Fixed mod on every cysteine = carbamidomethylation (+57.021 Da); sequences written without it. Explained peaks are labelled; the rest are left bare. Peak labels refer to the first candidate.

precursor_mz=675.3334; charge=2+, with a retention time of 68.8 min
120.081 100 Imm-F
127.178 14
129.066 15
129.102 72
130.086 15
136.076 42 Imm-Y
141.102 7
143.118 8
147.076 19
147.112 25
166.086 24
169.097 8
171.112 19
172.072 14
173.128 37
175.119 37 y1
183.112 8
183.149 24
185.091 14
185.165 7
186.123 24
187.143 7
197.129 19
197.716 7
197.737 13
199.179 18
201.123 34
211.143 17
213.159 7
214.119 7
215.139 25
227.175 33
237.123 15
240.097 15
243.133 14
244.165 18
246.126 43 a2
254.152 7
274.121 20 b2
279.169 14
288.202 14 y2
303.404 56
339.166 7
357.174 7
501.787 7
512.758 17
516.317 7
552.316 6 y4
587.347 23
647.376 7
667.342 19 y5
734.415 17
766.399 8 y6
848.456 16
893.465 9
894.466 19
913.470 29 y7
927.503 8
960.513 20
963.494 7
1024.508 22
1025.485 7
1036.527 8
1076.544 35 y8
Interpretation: CLYFVDTYIR, confident
Chemical formula: C63H92N14O17S | Calculated mass: 1348.6486 Da | Precursor error: +2.7 ppm | Matched intensity: 28% | Bonds covered: 7 of 9 | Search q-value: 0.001 | From protein: Lethal(2) giant larvae protein-like 1 (Llgl1, A0A2B4RN89) | Organism: Stylophora pistillata | Precursor neutral mass: 1348.652 Da

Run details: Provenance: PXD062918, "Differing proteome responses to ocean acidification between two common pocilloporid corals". The analysed material came from Stylophora pistillata. Experimental condition: material: whole body tissue; treatment: seawater pCO2 ~480 ppm (control); time: 62 days; medium: seawater at 28 C; method: Q Exactive HF, label-free. Protease for the digest: trypsin. MS2 fragmentation method: HCD.